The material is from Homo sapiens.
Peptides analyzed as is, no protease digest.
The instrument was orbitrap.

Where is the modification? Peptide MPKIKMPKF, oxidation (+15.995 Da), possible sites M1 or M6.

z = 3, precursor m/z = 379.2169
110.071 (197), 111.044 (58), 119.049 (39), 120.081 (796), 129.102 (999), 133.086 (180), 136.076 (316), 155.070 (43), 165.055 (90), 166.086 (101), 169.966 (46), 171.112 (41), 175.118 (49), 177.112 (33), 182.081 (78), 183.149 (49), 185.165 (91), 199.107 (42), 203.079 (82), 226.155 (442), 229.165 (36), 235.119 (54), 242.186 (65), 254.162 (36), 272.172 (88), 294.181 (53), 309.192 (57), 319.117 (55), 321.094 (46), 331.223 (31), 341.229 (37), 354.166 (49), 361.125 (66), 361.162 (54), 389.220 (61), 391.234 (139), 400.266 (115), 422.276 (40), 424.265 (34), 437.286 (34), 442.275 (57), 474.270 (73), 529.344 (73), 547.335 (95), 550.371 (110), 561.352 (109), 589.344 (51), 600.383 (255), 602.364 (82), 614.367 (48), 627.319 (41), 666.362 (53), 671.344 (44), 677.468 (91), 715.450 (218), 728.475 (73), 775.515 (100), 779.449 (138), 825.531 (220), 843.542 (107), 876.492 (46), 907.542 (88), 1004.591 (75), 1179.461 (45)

The assignment to M6 agrees with y6 at 779.449, y7 at 907.542 and y8 at 1004.591, while the assignment to M1 does not. The site is M6, and the peptide is written MPKIKM[Oxidation]PKF.

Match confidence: 0.99
Assigned peaks: {"y1": 166.086, "y2": 294.181, "y3": 391.234, "y5": 666.362, "y6": 779.449, "y7": 907.542, "y8": 1004.591, "y4-CH4SO": 474.270, "y5-CH4SO": 602.364, "y6-CH4SO": 715.450, "y7-CH4SO": 843.542, "imm(F)": 120.081}
Likely co-fragmented peptide: RLATFFPRK (3+), giving b3 341.229, y3 400.266, b4 442.275, y4 547.335, b5 589.344